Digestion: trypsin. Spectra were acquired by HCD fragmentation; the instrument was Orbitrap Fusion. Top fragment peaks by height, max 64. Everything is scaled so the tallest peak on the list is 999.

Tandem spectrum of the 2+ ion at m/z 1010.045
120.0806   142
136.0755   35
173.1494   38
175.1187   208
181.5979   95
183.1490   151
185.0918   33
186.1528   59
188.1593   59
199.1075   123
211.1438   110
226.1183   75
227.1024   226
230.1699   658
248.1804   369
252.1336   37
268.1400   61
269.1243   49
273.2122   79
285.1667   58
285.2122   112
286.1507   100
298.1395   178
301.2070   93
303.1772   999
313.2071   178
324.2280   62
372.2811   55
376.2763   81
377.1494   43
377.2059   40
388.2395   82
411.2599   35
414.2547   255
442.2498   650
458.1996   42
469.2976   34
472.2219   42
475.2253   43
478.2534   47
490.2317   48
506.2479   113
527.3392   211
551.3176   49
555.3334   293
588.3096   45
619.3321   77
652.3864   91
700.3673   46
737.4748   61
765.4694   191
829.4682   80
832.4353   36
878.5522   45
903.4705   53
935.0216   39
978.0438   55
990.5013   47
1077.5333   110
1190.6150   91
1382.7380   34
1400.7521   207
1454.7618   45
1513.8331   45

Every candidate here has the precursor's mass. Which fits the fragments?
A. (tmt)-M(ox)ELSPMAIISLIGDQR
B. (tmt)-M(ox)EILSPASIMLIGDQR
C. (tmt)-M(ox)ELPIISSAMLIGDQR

Pick C, (tmt)-M(ox)ELPIISSAMLIGDQR.

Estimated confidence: very strong, 99%
Peak annotations:
175.1187	y1
230.1699	cleaved tag
285.1667	y2-18
286.1507	y2-17
303.1772	y2
324.2280	int LPI
377.1494	int SSAM
377.2059	b1
411.2599	int PIIS
442.2498	b2-64
458.1996	y4-17
475.2253	y4
478.2534	a2
506.2479	b2
555.3334	b3-64
588.3096	y5
619.3321	b3
652.3864	b4-64
765.4694	b5-64
829.4682	b5
832.4353	y7
878.5522	b6-64
903.4705	y8
978.0438	p-64^2
990.5013	y9
1077.5333	y10
1190.6150	y11
1382.7380	y13-18
1400.7521	y13
1513.8331	y14